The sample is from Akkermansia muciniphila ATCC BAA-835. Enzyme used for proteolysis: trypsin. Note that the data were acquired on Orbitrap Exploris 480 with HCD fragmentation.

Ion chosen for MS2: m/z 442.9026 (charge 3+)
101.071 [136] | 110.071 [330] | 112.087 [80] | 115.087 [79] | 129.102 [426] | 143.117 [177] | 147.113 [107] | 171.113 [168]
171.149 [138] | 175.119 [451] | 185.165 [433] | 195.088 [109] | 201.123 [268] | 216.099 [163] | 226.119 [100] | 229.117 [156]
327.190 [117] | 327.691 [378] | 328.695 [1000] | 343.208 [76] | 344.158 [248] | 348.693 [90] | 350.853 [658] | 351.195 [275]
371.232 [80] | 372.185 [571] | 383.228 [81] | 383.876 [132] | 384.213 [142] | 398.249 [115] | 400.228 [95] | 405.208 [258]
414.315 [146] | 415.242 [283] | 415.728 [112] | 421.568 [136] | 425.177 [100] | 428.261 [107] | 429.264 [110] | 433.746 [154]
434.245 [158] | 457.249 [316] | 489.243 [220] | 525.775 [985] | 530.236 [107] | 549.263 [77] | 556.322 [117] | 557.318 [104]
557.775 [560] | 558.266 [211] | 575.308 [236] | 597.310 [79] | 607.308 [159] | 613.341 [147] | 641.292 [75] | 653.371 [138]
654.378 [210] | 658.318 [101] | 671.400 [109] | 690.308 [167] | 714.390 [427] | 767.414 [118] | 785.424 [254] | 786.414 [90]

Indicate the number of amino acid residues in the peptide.
It has 11 residues.

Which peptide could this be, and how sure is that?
{"LVHM[+15.9949]EERLGAR": "very strong, 99%"}

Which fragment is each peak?
175.119,y1+
415.728,y7++
489.243,y8++
557.775,y9++
372.185,y9+++
607.308,y10++
405.208,y10+++
398.249,y4-H2O+
457.249,y8-CH4SO++
525.775,y9-CH4SO++
549.263,y9-NH3++
575.308,y10-CH4SO++
185.165,a2+
421.568,precursor-CH4SO+++
110.071,imm. H
112.087,imm. R-NH3